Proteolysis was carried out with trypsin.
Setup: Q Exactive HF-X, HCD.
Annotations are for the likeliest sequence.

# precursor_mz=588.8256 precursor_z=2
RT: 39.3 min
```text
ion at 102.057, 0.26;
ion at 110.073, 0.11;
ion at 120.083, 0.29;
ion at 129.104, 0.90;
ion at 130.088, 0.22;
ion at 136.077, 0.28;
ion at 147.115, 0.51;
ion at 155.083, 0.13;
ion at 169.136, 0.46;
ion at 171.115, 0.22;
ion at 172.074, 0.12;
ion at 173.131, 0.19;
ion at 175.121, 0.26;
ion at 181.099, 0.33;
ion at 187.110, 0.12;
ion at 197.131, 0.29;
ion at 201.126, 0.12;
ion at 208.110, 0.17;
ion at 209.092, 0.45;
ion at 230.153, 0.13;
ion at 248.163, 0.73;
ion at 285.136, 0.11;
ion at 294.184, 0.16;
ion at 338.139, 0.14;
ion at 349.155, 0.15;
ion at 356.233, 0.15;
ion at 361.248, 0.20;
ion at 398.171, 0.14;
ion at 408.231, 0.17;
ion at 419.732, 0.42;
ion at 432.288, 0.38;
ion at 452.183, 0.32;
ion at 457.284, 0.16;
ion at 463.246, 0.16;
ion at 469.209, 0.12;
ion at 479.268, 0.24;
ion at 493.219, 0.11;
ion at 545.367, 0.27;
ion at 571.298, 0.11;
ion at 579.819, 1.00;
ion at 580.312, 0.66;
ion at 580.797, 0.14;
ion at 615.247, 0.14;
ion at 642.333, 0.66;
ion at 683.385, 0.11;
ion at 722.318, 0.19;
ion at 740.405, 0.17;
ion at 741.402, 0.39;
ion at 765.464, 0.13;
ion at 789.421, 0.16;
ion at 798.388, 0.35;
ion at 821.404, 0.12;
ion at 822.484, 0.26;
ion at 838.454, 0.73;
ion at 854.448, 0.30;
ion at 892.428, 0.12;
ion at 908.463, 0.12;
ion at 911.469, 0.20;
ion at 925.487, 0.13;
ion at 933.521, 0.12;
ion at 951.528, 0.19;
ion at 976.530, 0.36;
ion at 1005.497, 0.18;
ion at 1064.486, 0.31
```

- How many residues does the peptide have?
  The peptide has 11 residues.

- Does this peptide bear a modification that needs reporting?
  No, there is none to report.

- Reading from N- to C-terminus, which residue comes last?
  K (lysine).

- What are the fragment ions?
  147.115 y1; 248.163 y2; 361.248 y3; 432.288 y4; 545.367 y5; 765.464 y7; 822.484 y8; 951.528 y9; 469.209 b5; 129.104 y1-H2O; 130.088 y1-NH3; 230.153 y2-H2O; 933.521 y9-H2O; 208.110 b2-H2O; 209.092 b2-NH3; 338.139 b3-NH3; 452.183 b5-NH3; 615.247 b6-NH3; 798.388 b8-H2O; 911.469 b9-H2O; 579.819 p-H2O(2+); 580.312 p-NH3(2+); 102.057 imm E; 136.077 imm Y

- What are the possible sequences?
  QPEGGYIAITK
Probability: 99%

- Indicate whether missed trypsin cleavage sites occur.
  No.

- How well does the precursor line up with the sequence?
  The m/z calculates to 588.8166, so the error is +15.3 ppm.

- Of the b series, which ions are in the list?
  b5.

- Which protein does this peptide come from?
  Cation-translocating P-type ATPase (KIJ07_07455, A0ABS7V5L3, Leuconostoc gelidum), residues 440 to 450 (shared; other genes: 3).